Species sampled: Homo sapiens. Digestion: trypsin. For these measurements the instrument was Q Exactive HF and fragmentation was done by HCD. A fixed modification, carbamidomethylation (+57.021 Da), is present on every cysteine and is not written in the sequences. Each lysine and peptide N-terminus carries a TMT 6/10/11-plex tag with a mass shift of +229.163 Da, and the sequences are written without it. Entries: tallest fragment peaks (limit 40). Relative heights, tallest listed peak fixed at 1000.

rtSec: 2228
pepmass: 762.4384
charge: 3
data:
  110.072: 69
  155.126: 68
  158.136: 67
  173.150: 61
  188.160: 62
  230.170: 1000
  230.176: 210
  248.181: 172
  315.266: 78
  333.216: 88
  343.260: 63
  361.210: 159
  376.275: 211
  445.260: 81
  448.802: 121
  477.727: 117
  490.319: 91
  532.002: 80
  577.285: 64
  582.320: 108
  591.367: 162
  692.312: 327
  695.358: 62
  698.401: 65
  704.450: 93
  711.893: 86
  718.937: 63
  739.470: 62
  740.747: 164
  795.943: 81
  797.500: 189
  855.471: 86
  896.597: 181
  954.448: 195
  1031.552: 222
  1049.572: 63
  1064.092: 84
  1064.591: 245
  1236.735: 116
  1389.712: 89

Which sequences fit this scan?
MSEDKPQDYKK
Estimated confidence: 0.99

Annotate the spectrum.
230.170 (tag ion); 692.312 (b4+); 1031.552 (b5-H2O+); 376.275 (y1+); 797.500 (y7++); 896.597 (y3+); 361.210 (b1+); 448.802 (y3++); 1236.735 (y6+); 1389.712 (b8+); 333.216 (a1+); 698.401 (int(DKPQ)); 577.285 (b3+); 1049.572 (b5+); 695.358 (b8++)

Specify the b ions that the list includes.
b1, b3, b4, b5 and b8.